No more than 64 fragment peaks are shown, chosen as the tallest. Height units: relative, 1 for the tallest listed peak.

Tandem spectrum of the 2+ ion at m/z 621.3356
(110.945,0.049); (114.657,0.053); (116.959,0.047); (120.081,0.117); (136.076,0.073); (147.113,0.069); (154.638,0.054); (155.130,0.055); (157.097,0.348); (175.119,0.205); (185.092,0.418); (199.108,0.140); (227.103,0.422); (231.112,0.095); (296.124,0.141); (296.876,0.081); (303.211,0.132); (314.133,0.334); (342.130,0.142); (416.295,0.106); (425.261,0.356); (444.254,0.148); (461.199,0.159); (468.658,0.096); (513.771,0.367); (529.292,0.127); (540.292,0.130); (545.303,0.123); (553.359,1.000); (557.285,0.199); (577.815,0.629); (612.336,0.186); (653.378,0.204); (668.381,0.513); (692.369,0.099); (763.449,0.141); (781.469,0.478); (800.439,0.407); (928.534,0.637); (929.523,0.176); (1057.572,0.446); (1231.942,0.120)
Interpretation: SPEFLDHIRK
ID confidence: 0.99
Modified residues: none
Matched intensity: 67%
Bonds covered: 9 of 9
Measured neutral mass: 1240.657 Da
Ion assignments:
y4	553.359
y7	928.534
y9^2+	577.815
y5	668.381
y6	781.469
y8	1057.572
int. PE	227.103
b2	185.092
a2	157.097
b3	314.133
prec-H2O^2+	612.336
b4	461.199
b3-H2O	296.124
y6-H2O	763.449
int. PE-CO	199.108
y2	303.211
y8^2+	529.292
immonium F	120.081
y3	416.295
y1	147.113

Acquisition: Sample source (organism): Homo sapiens. Peptide fragmentation: HCD.